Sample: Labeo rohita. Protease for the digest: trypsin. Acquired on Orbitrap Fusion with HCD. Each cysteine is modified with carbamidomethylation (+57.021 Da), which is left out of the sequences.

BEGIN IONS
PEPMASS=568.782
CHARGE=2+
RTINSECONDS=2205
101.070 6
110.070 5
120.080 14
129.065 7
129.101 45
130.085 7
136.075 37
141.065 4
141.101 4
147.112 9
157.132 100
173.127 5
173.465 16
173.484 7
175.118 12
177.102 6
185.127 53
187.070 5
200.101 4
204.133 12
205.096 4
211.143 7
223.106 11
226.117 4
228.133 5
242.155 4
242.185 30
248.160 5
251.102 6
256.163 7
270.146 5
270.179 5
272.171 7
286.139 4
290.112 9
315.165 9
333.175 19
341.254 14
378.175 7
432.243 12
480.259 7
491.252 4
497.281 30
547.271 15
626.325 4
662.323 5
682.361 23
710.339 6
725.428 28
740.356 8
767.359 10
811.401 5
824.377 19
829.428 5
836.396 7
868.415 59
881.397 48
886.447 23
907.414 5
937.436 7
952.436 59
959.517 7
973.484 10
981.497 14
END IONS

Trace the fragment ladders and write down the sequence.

From precursor m/z 568.782 and charge 2+, the neutral mass comes to 1135.549 Da.

With water plus a proton (19.018) as the starting point, the y ladder from the C-terminus reads:
y1 175.118: +156.100 = R
y2 272.171: +97.053 = P
y4 497.281: +225.110 = tentatively P + Q, order unknown
y6 682.361: +185.080 = tentatively A + N, or G + Q, order unknown
y7 829.428: +147.067 = F
y8 886.447: +57.019 = G
y9 973.484: +87.037 = S
From the last y ion to the intact peptide (MH+): 163.07 = Y

These steps get as far as YSGF[185.080 Da][225.110 Da]PR, leaving the gaps open.

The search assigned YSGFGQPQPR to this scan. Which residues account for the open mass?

185.080: GQ, 185.080 by calculation
225.110: PQ, 225.111 by calculation
Calculated mass 1135.541 Da; observed 1135.549 Da.

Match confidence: 90%
Fragment ions:
101.070,imm. Q
120.080,imm. F
136.075,imm. Y
175.118,y_1
223.106,a_2
251.102,b_2
272.171,y_2
290.112,b_3-H2O
480.259,y_4-NH3
497.281,y_4
682.361,y_6
829.428,y_7
886.447,y_8
973.484,y_9